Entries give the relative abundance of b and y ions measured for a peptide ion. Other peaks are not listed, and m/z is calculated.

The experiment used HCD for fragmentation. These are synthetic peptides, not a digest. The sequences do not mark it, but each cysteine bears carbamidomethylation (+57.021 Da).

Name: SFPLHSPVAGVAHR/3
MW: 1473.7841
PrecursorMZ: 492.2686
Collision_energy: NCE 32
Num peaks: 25
156.5926 3 y2²⁺
175.1190 26 y1
192.1111 9 y3²⁺
235.1077 35 b2
241.6453 9 y4²⁺
270.1561 21 y5²⁺
305.6746 18 y6²⁺
312.1779 18 y2
383.2150 68 y3
403.7352 9 y8²⁺
447.2512 9 y9²⁺
482.2834 18 y4
515.7807 62 y10²⁺
539.3049 79 y5
572.3227 12 y11²⁺
582.3035 3 b5
610.3420 91 y6
620.8491 68 y12²⁺
669.3355 9 b6
709.4104 9 y7
806.4631 100 y8
865.4567 3 b8
893.4952 56 y9
993.5153 6 b10
1030.5541 9 y10

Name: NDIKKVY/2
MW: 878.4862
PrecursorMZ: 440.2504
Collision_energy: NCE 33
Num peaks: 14
182.0812 100 y1
230.0771 61 b2
281.1496 13 y2
325.7154 31 y5²⁺
343.1612 24 b3
349.7134 5 b6²⁺
383.2289 26 y6²⁺
409.2445 36 y3
471.2562 4 b4
537.3395 56 y4
599.3511 17 b5
650.4236 23 y5
698.4196 21 b6
765.4505 12 y6

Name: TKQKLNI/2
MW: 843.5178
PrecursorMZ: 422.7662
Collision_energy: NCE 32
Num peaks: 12
132.1019 42 y1
230.1499 62 b2
246.1448 36 y2
357.2189 31 b6²⁺
358.2085 33 b3
372.2423 33 y6²⁺
486.3035 15 b4
487.3239 37 y4
599.3875 28 b5
615.3824 100 y5
713.4304 23 b6
743.4774 12 y6

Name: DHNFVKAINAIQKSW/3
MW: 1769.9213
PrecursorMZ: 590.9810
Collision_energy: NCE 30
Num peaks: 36
205.0972 62 y1
253.0931 100 b2
292.1292 47 y2
331.1870 3 y5²⁺
367.1360 21 b3
371.1876 1 b6²⁺
406.7061 24 b7²⁺
420.2242 26 y3
423.7271 3 y7²⁺
463.2481 13 b8²⁺
480.2691 3 y8²⁺
514.2045 22 b4
520.2696 7 b9²⁺
548.2827 26 y4
555.7881 16 b10²⁺
579.8351 5 y10²⁺
612.3302 7 b11²⁺
613.2729 29 b5
629.3693 5 y11²⁺
661.3668 18 y5
676.3595 11 b12²⁺
702.9036 8 y12²⁺
732.4039 16 y6
741.3679 8 b6
759.9250 21 y13²⁺
783.9230 9 b14²⁺
812.4050 11 b7
828.4545 1 y14²⁺
846.4468 17 y7
925.4890 5 b8
959.5309 4 y8
1030.5680 3 y9
1110.5691 4 b10
1158.6630 3 y10
1223.6531 4 b11
1351.7117 1 b12

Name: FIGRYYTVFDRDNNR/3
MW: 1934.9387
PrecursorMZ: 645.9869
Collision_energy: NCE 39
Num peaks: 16
175.1190 100 y1
261.1598 11 b2
289.1619 6 y2
337.6701 39 y5²⁺
403.2048 37 y3
474.2823 10 b4
518.2318 14 y4
637.3456 7 b5
650.3074 9 y10²⁺
709.8644 4 b11²⁺
731.8391 15 y11²⁺
767.3779 9 b12²⁺
800.4090 9 b6
881.4208 7 b14²⁺
901.4567 16 b7
1000.5251 8 b8

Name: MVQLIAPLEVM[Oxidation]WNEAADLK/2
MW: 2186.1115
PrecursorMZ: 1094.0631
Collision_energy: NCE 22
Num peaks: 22
147.1128 1 y1
231.1162 1 b2
260.1969 3 y2
359.1747 18 b3
375.2238 2 y3
446.2609 3 y4
472.2588 46 b4
517.2980 2 y5
585.3429 53 b5
656.3800 76 b6
766.3767 7 y13²⁺
801.8953 6 y14²⁺
866.5168 2 b8
946.4629 2 y8
979.0086 8 y17²⁺
995.5594 6 b9
1192.5667 8 y10
1241.6632 2 b11
1321.6093 5 y11
1531.7461 100 y13
1602.7832 54 y14
1715.8673 8 y15

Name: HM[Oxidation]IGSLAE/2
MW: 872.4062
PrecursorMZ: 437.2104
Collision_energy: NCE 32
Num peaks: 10
148.0604 100 y1
219.0975 39 y2
228.1072 2 b4²⁺
271.6232 4 b5²⁺
285.1016 33 b2
398.1856 8 b3
455.2071 9 b4
542.2391 34 b5
655.3232 33 b6
726.3604 10 b7

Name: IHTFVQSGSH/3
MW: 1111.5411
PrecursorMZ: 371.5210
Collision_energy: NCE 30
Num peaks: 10
156.0768 100 y1
194.0848 5 y4²⁺
243.1088 21 y2
251.1503 58 b2
300.1302 26 y3
352.1979 49 b3
387.1623 62 y4
499.2664 33 b4
515.2208 5 y5
598.3348 17 b5